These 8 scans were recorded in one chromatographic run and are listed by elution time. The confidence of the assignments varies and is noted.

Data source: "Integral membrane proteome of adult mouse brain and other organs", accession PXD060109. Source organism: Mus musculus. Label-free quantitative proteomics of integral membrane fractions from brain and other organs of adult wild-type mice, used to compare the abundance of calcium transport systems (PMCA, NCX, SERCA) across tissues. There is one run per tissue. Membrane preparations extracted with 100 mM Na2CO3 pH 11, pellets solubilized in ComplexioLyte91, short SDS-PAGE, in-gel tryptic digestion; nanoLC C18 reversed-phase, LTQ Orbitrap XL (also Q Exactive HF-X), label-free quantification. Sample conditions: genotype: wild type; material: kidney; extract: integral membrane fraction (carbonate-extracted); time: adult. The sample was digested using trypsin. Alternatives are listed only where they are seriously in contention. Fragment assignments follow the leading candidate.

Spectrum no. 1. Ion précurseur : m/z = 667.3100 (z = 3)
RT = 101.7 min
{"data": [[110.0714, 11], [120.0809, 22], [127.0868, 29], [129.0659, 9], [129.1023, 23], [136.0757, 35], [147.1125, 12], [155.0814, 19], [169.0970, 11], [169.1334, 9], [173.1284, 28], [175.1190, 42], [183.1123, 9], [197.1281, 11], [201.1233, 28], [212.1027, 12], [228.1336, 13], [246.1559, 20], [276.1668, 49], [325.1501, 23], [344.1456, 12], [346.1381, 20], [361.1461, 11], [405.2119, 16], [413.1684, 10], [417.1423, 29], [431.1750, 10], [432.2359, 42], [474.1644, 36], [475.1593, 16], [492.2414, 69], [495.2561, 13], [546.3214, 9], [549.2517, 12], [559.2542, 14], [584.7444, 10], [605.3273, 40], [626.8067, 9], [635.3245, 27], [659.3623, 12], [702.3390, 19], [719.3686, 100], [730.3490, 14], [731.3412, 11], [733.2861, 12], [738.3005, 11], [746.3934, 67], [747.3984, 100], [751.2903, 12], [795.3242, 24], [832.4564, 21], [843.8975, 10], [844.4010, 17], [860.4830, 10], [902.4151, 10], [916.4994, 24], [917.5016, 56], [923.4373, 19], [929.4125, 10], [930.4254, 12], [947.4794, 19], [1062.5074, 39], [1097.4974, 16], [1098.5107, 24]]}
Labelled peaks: nothing assigned
Candidate: unknown
Neutral mass: 1998.908 Da

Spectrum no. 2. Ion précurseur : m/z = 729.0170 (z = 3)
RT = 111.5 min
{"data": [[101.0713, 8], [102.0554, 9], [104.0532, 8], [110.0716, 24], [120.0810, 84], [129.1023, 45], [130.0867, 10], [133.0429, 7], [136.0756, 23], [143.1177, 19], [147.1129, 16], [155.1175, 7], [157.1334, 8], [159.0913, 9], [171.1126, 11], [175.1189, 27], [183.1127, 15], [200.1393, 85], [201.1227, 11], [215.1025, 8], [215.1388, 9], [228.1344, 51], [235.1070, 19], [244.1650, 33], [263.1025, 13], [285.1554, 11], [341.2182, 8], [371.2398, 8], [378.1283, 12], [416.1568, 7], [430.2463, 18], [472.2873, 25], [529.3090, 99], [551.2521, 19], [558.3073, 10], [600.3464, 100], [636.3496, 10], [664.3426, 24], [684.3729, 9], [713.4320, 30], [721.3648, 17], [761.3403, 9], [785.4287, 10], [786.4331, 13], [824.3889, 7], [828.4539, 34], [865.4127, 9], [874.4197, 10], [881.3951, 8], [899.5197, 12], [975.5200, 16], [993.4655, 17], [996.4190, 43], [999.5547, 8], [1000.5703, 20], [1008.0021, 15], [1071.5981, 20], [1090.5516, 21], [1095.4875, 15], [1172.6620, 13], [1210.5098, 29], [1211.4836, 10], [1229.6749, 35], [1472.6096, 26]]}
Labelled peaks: y1 = 175.1189 | y4 = 472.2873 | y5 = 529.3090 | y6 = 600.3464 | y7 = 713.4320 | y8 = 828.4539 | y9 = 975.5200 | y10 = 1090.5516 | y14²⁺ = 761.3403 | b4 = 551.2521 | b5 = 664.3426 | b6 = 721.3648 | b7 = 881.3951 | b8 = 996.4190 | b9 = 1095.4875 | b10 = 1210.5098 | b12 = 1472.6096 | y4-NH3²⁺ = 228.1344 | a1 = 102.0554 | a5 = 636.3496 | LG-CO internal = 143.1177 | LG internal = 171.1126 | SI-H2O internal = 183.1127 | SI internal = 201.1227 | DV internal = 215.1025 | DF-CO internal = 235.1070 | DF internal = 263.1025 | NLG internal = 285.1554 | INL internal = 341.2182 | DFD internal = 378.1283 | immonium H = 110.0716 | immonium F = 120.0810 | immonium C(cam) = 133.0429
Candidate: EH[Carbamidomethyl]INLGC[Carbamidomethyl]DVDFDIAGPSIR
How sure: 60%
Competing matches: E[Carbamidomethyl]HINLGC[Carbamidomethyl]DVDFDIAGPSIR 10%
Neutral mass: 2184.029 Da

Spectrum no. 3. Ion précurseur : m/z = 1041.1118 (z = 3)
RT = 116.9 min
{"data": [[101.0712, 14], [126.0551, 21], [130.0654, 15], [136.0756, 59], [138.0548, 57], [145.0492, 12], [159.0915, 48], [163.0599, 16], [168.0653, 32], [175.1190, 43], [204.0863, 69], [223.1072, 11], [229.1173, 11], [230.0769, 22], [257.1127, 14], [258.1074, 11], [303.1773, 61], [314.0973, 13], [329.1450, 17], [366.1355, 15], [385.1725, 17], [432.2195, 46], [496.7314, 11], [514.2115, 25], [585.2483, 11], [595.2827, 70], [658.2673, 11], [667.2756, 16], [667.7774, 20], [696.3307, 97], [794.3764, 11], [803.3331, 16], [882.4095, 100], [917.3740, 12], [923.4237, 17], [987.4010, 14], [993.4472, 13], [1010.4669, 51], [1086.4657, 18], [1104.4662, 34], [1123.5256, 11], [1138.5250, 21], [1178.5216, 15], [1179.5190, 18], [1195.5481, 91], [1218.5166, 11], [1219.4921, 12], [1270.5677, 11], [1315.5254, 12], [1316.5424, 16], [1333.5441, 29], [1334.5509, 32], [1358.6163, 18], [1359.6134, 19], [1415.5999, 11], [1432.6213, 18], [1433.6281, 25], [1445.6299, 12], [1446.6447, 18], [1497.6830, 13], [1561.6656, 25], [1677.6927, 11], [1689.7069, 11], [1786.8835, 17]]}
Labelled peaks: y1 = 175.1190 | y2 = 303.1773 | y3 = 432.2195 | y4 = 595.2827 | y5 = 696.3307 | y6 = 882.4095 | y7 = 1010.4669 | y8 = 1138.5250 | y9 = 1195.5481 | y10 = 1358.6163 | y13 = 1689.7069 | b6 = 803.3331 | b8 = 1104.4662 | b9 = 1218.5166 | b10 = 1333.5441 | b10²⁺ = 667.2756 | b11 = 1432.6213 | b12 = 1561.6656 | y7-NH3 = 993.4472 | y7-H2O²⁺ = 496.7314 | y9-NH3 = 1178.5216 | b7-H2O = 987.4010 | b8-H2O = 1086.4657 | b10-H2O = 1315.5254 | b10-H2O²⁺ = 658.2673 | VE internal = 229.1173 | ND internal = 230.0769 | EQ internal = 258.1074 | VND internal = 329.1450 | immonium Q = 101.0712 | immonium Y = 136.0756 | immonium W = 159.0915 | b10²⁺ isotope = 667.7774 | y9-NH3 isotope = 1179.5190 | b10 isotope = 1334.5509 | y10 isotope = 1359.6134 | b11 isotope = 1433.6281
Candidate: ETWDDRW[Oxidation]VNDVEDSYGQQWTYEQR
How sure: 65%
Competing matches: ETW[Oxidation]DDRWVNDVEDSYGQQWTYEQR 5%
Neutral mass: 3120.314 Da

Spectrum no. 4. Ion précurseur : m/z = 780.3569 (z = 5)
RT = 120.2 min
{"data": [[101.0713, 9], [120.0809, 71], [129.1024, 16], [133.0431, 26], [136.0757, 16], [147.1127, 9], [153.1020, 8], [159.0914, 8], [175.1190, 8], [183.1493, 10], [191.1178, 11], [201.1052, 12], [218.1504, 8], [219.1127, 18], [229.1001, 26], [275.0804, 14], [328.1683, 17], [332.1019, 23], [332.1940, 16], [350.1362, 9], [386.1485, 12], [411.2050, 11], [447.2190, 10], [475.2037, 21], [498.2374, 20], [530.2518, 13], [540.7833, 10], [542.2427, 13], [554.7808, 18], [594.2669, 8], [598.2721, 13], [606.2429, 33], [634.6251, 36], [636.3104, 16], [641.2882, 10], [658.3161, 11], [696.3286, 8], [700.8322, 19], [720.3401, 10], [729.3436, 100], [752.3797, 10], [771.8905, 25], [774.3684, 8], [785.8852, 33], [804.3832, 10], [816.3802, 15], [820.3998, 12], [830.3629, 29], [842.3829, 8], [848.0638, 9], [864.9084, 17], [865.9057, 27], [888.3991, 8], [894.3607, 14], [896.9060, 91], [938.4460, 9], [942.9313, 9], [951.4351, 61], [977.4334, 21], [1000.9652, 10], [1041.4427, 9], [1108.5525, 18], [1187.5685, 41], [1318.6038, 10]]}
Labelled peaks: nothing assigned
Candidate: none found
Neutral mass: 3896.748 Da

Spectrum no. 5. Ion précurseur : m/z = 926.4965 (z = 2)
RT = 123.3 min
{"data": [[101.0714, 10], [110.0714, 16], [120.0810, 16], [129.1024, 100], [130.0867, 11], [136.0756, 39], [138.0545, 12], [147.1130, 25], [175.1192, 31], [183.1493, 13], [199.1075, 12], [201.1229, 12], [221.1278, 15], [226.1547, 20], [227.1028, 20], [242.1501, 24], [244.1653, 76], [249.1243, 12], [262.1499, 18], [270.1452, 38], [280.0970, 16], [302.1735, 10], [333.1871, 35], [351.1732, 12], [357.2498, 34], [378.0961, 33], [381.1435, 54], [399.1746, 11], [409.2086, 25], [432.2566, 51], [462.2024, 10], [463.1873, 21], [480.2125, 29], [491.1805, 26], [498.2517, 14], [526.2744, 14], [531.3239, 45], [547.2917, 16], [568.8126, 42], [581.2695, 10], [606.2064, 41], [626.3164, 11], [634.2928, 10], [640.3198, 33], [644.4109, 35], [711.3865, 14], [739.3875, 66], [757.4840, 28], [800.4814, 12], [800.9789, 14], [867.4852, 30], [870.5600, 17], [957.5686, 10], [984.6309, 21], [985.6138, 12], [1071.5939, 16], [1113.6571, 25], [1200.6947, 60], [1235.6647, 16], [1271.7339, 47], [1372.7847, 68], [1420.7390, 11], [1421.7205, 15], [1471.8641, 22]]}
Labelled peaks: y1 = 175.1192 | y2 = 262.1499 | y3 = 333.1871 | y4 = 432.2566 | y5 = 531.3239 | y6 = 644.4109 | y7 = 757.4840 | y8 = 870.5600 | y9 = 984.6309 | y10 = 1113.6571 | y11 = 1200.6947 | y12 = 1271.7339 | y13 = 1372.7847 | y14 = 1471.8641 | y15²⁺ = 800.4814 | b3 = 381.1435 | b4 = 480.2125 | b5 = 581.2695 | b13 = 1420.7390 | b4-H2O = 462.2024 | b4-NH3 = 463.1873 | b6-H2O = 634.2928 | y15²⁺ isotope = 800.9789
Candidate: TC[Trioxidation]KVTASENLLLVVASR
How sure: 85%
Mods: trioxidation on C2
Protein's organism: Mus musculus
Neutral mass: 1850.978 Da
Order not fixed by the main ion series: T1-C2

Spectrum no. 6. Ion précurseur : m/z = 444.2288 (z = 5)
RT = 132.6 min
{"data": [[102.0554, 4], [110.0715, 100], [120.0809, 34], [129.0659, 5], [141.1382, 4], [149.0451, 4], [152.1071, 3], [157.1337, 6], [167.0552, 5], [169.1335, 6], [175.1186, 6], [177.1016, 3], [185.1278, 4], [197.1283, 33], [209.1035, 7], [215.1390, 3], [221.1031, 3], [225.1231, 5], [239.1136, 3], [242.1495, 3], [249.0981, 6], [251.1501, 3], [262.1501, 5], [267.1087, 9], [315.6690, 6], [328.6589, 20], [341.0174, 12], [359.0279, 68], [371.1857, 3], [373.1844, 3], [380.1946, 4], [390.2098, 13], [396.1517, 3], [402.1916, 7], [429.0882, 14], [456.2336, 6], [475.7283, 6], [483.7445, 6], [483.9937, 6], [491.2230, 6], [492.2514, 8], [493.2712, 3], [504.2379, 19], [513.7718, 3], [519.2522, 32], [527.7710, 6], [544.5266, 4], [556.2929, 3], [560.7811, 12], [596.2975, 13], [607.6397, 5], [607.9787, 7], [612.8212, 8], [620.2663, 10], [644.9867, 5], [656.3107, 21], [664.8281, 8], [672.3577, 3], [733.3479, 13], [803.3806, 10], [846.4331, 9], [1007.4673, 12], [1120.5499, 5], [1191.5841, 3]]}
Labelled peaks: y1 = 175.1186 | y2 = 262.1501 | y3 = 390.2098 | y4 = 519.2522 | y5 = 656.3107 | y5²⁺ = 328.6589 | y6 = 803.3806 | y6²⁺ = 402.1916 | y7²⁺ = 475.7283 | y8 = 1007.4673 | y8²⁺ = 504.2379 | y9 = 1120.5499 | y9²⁺ = 560.7811 | y10 = 1191.5841 | y10²⁺ = 596.2975 | y11²⁺ = 664.8281 | y15³⁺ = 607.6397 | b9²⁺ = 513.7718 | y3-NH3 = 373.1844 | AL-CO internal = 157.1337 | T[Dehydrated]I-CO internal = 169.1335 | AL internal = 185.1278 | T[Dehydrated]I internal = 197.1283 | HA internal = 209.1035 | EH-CO internal = 239.1136 | ALG internal = 242.1495 | EH-H2O internal = 249.0981 | LH internal = 251.1501 | EH internal = 267.1087 | IEH internal = 380.1946 | EHE internal = 396.1517 | immonium E = 102.0554 | immonium H = 110.0715 | immonium F = 120.0809 | y15³⁺ isotope = 607.9787
Candidate: AT[Dehydrated]IEHEILHALGFFHEQSR
How sure: 40%
Competing matches: ATIE[Dehydrated]HEILHALGFFHEQSR 20%; ATIEHE[Dehydrated]ILHALGFFHEQSR 20%
Protein's organism: Mus musculus
Neutral mass: 2216.108 Da

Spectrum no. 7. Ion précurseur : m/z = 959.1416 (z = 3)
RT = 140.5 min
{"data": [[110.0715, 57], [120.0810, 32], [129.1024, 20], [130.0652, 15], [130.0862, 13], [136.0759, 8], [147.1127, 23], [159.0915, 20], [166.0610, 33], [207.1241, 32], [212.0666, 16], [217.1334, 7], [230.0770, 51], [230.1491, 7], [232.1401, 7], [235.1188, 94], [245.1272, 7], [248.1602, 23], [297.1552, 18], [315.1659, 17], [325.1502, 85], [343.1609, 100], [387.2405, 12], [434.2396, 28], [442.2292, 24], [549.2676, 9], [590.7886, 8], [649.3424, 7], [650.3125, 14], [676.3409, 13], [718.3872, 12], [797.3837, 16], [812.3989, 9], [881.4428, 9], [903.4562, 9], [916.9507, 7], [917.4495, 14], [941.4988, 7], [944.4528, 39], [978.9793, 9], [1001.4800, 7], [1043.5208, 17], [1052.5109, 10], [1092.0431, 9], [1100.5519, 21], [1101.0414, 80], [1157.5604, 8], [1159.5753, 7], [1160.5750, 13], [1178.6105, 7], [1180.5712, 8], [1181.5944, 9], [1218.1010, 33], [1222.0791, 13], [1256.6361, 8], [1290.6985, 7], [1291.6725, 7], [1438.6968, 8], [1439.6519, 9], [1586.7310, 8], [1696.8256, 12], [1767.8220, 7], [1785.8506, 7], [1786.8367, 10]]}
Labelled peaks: y1 = 147.1127 | y2 = 248.1602 | y3 = 434.2396 | y4 = 549.2676 | y5 = 650.3125 | y6 = 797.3837 | y7 = 944.4528 | y8 = 1043.5208 | y9 = 1180.5712 | y9²⁺ = 590.7886 | y14 = 1785.8506 | y18²⁺ = 1100.5519 | b3 = 230.0770 | b4 = 343.1609 | b5 = 442.2292 | b7 = 676.3409 | b17²⁺ = 916.9507 | y1-H2O = 129.1024 | y1-NH3 = 130.0862 | y2-H2O = 230.1491 | y14-H2O = 1767.8220 | b3-H2O = 212.0666 | b4-H2O = 325.1502 | b12-H2O = 1159.5753 | a4 = 315.1659 | PH-CO internal = 207.1241 | PF-CO internal = 217.1334 | PH internal = 235.1188 | PF internal = 245.1272 | PHPFGI internal = 649.3424 | immonium H = 110.0715 | immonium F = 120.0810 | immonium W = 159.0915 | b17²⁺ isotope = 917.4495
Candidate: [Formyl]-GGSLVPHPFGISLFEEHVFFTDWTK
How sure: 90%
Mods: formylation on the N-terminus
Protein's organism: Mus musculus
Neutral mass: 2874.403 Da
Order not fixed by the main ion series: G1-S3, P6-H7, P8-I11, S12-E16

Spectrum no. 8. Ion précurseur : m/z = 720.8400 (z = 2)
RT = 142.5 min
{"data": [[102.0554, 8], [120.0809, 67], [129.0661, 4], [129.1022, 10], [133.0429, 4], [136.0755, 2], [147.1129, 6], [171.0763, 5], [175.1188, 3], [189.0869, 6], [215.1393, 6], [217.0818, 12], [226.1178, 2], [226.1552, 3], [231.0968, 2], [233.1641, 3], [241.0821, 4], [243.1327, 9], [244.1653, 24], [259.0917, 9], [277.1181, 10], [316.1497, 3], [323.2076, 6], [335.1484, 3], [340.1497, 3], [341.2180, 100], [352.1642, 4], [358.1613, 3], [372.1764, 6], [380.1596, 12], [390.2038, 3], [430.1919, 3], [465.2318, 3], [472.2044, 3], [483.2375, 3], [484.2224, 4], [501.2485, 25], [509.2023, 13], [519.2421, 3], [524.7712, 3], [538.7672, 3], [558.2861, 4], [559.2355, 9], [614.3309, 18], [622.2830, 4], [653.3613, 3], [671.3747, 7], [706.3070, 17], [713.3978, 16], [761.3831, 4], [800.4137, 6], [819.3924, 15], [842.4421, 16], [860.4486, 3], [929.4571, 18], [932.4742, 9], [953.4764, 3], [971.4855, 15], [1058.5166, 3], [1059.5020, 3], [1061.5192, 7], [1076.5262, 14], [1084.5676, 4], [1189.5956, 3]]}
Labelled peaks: y1 = 175.1188 | y2 = 335.1484 | y3 = 472.2044 | y4 = 559.2355 | y5 = 706.3070 | y6 = 819.3924 | y7 = 932.4742 | y8 = 1061.5192 | b3 = 380.1596 | b4 = 509.2023 | b5 = 622.2830 | a3 = 352.1642 | FEL internal = 390.2038 | immonium E = 102.0554 | immonium F = 120.0809 | immonium C(cam) = 133.0429
Candidate: [Formyl]-GFFELLFSHC[Carbamidomethyl]R
How sure: 85%
Mods: formylation on the N-terminus and carbamidomethylation on C10
Protein's organism: Mus musculus
Neutral mass: 1439.665 Da
Order not fixed by the main ion series: G1-F3